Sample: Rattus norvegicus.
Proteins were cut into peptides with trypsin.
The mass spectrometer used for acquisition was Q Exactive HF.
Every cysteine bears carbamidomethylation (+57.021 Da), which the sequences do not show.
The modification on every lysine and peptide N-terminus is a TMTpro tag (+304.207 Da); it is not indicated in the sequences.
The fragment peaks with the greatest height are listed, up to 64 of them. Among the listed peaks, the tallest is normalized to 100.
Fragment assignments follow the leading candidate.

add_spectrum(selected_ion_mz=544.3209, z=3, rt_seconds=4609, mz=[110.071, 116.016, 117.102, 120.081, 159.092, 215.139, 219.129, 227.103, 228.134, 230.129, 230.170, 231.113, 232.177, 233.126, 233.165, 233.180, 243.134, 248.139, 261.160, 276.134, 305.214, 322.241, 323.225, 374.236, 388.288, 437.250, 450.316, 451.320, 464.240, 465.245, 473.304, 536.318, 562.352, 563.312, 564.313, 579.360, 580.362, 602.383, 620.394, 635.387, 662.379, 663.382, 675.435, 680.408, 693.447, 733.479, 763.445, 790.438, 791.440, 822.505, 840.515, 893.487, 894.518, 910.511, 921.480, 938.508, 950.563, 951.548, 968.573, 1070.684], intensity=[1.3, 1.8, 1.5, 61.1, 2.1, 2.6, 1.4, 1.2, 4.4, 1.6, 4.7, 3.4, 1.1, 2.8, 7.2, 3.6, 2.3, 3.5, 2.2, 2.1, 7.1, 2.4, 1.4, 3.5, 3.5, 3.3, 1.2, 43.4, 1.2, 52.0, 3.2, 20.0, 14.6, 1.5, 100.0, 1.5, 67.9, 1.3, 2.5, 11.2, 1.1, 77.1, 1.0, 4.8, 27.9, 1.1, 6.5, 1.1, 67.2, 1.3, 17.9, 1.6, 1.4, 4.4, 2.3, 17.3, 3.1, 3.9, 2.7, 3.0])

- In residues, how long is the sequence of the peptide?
  8 residues.

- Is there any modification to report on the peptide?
  No, none.

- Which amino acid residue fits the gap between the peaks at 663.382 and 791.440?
  Here the gap is 128.058, a match for glutamine (Q) with its residue mass of 128.059.

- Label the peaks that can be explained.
  - F immonium, 120.081
- internal LE-CO, 215.139
- internal VQ, 228.134
- internal FL-CO, 233.165
- internal LE, 243.134
- internal QF-CO, 248.139
- internal FL, 261.160
- internal QF, 276.134
- cleaved tag, 305.214
- a1, 437.250
- y1, 451.320
- b1, 465.245
- a2, 536.318
- y2-H2O, 562.352
- b2, 564.313
- y2, 580.362
- a3, 635.387
- b3, 663.382
- y3-H2O, 675.435
- y3, 693.447
- a4, 763.445
- b4, 791.440
- y4-H2O, 822.505
- y4, 840.515
- a5, 910.511
- b5-NH3, 921.480
- b5, 938.508
- y5-H2O, 950.563
- y5-NH3, 951.548
- y5, 968.573

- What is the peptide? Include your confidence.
  CVVQFLEK
Est. probability: 99%
Competing matches: n/a

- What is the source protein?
  Serine/threonine-protein phosphatase 2A 56 kDa regulatory subunit beta isoform (Ppp2r5b, Q80W83), residues 301 to 308; number of other genes with the same peptide: 3.